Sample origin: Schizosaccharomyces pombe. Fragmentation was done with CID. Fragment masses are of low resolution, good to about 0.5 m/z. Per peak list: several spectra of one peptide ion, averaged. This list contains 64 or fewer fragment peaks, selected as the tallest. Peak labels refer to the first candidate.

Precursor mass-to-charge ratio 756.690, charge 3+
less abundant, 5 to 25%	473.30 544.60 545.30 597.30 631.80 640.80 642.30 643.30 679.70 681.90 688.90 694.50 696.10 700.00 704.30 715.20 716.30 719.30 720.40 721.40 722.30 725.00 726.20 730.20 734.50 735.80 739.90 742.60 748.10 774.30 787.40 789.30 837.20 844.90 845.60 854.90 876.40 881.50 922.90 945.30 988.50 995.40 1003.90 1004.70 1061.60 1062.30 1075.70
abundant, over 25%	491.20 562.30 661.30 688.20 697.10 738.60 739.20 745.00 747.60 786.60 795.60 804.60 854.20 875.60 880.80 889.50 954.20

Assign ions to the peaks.
491.20 y4; 562.30 y5; 661.30 y6; 774.30 y7; 875.60 y8; 988.50 y9; 1075.70 y10; 697.10 y13++; 789.30 b7; 597.30 b11++; 640.80 b12++; 747.60 b14++; 804.60 b15++; 854.20 b16++; 889.50 b17++; 954.20 b18++; 1061.60 b20++; 795.60 b15-H2O++

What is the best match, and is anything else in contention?
RGDEC(+57.02)GNSPGYSITLVAETNK (near certain)

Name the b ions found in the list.
b7, b11, b12, b14, b15, b16, b17, b18 and b20.

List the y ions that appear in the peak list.
y4, y5, y6, y7, y8, y9, y10 and y13.

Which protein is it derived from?
rRNA processing protein rcl1 (rcl1, Q09870), residues 231 to 251.

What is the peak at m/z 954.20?
m/z 954.20 is due to b18++, that is, the first 18 residues (RGDECGNSPGYSITLVAE), charge 2+.